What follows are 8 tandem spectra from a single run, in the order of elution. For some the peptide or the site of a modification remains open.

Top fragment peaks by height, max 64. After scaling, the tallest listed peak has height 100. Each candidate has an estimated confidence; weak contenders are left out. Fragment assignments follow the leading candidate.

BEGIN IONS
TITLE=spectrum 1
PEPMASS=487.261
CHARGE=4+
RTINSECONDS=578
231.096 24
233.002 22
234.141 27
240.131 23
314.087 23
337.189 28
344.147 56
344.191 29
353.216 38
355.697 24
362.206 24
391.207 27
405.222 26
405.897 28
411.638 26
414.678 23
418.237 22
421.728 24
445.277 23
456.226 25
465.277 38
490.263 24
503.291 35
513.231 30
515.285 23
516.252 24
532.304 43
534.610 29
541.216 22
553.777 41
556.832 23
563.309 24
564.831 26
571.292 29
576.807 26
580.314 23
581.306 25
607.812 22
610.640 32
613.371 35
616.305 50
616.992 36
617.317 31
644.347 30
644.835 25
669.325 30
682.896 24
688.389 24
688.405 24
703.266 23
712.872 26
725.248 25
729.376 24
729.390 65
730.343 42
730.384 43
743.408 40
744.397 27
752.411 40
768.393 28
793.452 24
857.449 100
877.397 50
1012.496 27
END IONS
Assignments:
234.141 y2 +KS
362.206 y3 +Q
532.304 y5 +GL
688.389 y13++
752.411 y14++ +Q
344.147 b3 +VED
344.191 y3-H2O
515.285 y5-NH3
744.397 y7-H2O
743.408 y14-H2O++
768.393 b7-H2O
Peptide call: VEDVQSKVKGNTEGLQKS (90%)
Modified residues: none
Calculated mass: 1945.0116 Da
Matched intensity: 18%
Taxon: Mus musculus
Neutral mass: 1945.015 Da

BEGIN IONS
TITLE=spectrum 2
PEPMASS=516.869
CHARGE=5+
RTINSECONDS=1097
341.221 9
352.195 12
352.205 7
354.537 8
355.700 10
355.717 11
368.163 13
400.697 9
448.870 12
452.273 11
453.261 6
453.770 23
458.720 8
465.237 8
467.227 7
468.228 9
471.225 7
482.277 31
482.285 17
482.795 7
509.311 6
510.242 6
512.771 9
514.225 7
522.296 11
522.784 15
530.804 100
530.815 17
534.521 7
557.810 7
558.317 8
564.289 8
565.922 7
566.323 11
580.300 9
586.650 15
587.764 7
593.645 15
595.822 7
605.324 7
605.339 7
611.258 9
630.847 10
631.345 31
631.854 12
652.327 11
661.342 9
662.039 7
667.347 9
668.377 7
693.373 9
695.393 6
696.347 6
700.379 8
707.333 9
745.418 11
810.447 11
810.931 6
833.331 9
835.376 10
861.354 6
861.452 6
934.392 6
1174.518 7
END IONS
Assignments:
355.700 y5++
453.770 y7++ +PV
482.277 y8++ +G
530.804 y9++ +P
566.323 y10++ +A
630.847 y11++ +E
745.418 y13++ +TK
693.373 y5-NH3
522.296 y9-NH3++
557.810 y10-NH3++
352.195 b3-H2O
467.227 b4-H2O
564.289 b5-H2O
1174.518 b10-H2O
587.764 b10-H2O++
Peptide call: QLQDPWGHETKEAPGPVHLRER (90%)
Modified residues: none
Calculated mass: 2579.2993 Da
Matched intensity: 36%
Taxon: Mus musculus
Neutral mass: 2579.309 Da

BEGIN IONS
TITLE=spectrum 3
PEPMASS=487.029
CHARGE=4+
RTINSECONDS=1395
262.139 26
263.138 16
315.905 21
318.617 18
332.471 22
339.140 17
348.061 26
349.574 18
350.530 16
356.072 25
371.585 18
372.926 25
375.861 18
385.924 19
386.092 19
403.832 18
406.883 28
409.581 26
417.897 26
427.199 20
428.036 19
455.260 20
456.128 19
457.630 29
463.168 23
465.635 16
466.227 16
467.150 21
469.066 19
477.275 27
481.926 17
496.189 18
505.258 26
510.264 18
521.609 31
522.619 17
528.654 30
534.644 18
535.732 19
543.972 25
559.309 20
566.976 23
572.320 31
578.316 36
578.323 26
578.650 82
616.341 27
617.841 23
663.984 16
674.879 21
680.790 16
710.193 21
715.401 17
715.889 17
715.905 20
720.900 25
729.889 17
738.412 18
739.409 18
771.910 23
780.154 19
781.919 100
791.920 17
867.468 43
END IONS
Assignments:
262.139 y2 +KD
781.919 y13++
521.609 y13+++
559.309 y14+++ +I
578.316 y15+++ +G
729.889 y12-NH3++
Peptide call: VIGISQLVRMNSKEKKD (90%)
Modified residues: none
Calculated mass: 1944.0826 Da
Matched intensity: 15%
Taxon: Mus musculus
Neutral mass: 1944.087 Da

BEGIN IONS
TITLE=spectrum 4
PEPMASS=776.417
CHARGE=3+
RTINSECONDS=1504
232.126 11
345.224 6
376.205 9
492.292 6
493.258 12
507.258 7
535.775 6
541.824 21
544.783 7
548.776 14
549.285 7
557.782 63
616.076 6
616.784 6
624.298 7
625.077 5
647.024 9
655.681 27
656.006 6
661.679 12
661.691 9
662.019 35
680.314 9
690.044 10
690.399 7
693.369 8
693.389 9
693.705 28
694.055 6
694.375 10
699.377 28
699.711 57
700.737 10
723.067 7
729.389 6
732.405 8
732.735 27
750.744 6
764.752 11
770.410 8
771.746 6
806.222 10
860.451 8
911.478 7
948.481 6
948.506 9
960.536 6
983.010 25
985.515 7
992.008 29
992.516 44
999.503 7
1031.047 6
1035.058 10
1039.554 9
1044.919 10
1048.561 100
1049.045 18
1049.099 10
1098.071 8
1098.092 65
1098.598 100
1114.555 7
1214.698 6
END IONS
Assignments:
232.126 y2 +VN
911.478 y17++
507.258 b8++
1114.555 b9 +T
557.782 b9++
948.506 b17++
992.008 b18++ +S
1048.561 b19++ +L
1098.092 b20++ +V
548.776 b9-H2O++
860.451 b15-H2O++
983.010 b18-H2O++
1039.554 b19-H2O++
770.410 precursor-H2O+++
992.516 b18++ isotope
1098.598 b20++ isotope
Peptide call: FEKTHEQLTPLVRSAGTSLVN (90%)
Modified residues: none
Calculated mass: 2326.2281 Da
Matched intensity: 48%
Taxon: Mus musculus
Neutral mass: 2326.229 Da

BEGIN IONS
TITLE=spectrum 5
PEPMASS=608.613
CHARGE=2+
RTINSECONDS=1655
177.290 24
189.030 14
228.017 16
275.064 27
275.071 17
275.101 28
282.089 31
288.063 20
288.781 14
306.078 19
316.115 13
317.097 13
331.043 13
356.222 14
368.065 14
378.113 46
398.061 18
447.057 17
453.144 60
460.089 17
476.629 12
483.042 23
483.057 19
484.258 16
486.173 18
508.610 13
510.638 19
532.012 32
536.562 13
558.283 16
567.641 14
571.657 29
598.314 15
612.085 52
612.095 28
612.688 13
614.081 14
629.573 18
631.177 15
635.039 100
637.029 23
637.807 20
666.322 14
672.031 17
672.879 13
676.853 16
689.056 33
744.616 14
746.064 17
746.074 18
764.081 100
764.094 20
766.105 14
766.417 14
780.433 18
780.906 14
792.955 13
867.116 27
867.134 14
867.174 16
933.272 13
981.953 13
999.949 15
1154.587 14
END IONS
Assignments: -
Peptide call: no peptide assigned
Neutral mass: 1215.211 Da

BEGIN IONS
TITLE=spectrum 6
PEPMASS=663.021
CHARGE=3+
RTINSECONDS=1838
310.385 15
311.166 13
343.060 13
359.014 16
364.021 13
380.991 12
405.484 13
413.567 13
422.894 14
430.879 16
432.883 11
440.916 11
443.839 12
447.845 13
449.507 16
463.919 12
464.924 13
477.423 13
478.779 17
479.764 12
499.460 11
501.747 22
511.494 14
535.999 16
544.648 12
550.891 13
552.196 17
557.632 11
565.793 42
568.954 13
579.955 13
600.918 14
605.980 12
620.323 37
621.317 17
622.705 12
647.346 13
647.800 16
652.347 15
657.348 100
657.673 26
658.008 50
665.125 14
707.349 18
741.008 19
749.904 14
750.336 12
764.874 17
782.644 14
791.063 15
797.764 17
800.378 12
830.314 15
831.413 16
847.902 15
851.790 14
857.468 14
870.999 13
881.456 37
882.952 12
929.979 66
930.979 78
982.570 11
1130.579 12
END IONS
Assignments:
857.468 y7
479.764 y8++ +T
881.456 y15++
929.979 y16++ +P
620.323 y16+++
1130.579 b10
565.793 b10++
657.348 precursor-NH3+++
Peptide call: KPVSQMRMATPLLMRPM (90%)
Modified residues: none
Calculated mass: 1986.0399 Da
Matched intensity: 26%
Taxon: Mus musculus
Neutral mass: 1986.041 Da

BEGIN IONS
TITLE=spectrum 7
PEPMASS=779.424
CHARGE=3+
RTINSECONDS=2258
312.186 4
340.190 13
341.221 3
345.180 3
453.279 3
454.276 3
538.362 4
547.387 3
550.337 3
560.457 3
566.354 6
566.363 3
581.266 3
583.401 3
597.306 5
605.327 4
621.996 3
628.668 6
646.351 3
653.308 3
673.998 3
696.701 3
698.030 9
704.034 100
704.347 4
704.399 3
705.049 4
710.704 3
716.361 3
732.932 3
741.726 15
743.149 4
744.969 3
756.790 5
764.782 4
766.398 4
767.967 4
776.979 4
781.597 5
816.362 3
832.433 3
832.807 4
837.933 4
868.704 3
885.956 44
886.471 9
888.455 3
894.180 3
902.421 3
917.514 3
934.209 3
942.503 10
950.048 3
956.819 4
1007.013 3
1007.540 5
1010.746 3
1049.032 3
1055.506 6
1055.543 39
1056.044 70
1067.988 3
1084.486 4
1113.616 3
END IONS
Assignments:
716.361 y12++
885.956 y15++ +PLE
942.503 y16++ +L
1007.013 y17++ +E
1055.543 y18++ +P
704.034 y18+++
741.726 y19+++ +L
453.279 b4
566.354 b5 +L
888.455 y7-NH3
538.362 a5
597.306 internal PLEAW
1056.044 y18++ isotope
Peptide call: ILPELPLEAWPATDKTKREE (90%)
Modified residues: none
Calculated mass: 2335.2424 Da
Matched intensity: 60%
Taxon: Mus musculus
Neutral mass: 2335.250 Da

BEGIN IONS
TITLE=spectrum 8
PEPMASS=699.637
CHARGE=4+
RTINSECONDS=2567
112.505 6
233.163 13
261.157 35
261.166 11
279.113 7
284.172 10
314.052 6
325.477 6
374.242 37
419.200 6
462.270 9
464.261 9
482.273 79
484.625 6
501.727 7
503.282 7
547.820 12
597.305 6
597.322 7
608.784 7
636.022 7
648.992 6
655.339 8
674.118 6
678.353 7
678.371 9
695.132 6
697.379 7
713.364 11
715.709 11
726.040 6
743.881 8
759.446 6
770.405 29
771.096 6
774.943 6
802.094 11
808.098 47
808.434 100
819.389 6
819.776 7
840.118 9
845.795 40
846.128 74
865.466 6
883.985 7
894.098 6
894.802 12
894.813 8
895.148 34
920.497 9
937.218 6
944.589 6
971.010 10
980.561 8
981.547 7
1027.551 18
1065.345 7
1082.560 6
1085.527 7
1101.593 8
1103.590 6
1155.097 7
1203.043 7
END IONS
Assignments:
284.172 y2 +HK
482.273 y4 +PT
597.305 y5 +D
462.270 y8++ +KVV
980.561 y9 +G
883.985 y16++
678.371 y18+++ +EH
1155.097 y20++ +FE
770.405 y20+++
808.098 y21+++ +I
845.795 y22+++ +I
894.813 y23+++ +F
261.157 b2 +LF
374.242 b3 +I
464.261 y4-H2O
678.353 y6-H2O
713.364 b12-NH3++
233.163 a2
695.132 precursor-H2O++++
808.434 y21+++ isotope
846.128 y22+++ isotope
Peptide call: LFIIFEEHTQSPIFLGKVVDPTHK (90%)
Modified residues: none
Calculated mass: 2794.5058 Da
Matched intensity: 61%
Taxon: Mus musculus
Neutral mass: 2794.519 Da

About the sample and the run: Source species: Mus musculus. Keep in mind that nobody digested this sample with a protease before measuring it. Tandem mass spectra were obtained on timsTOF HT.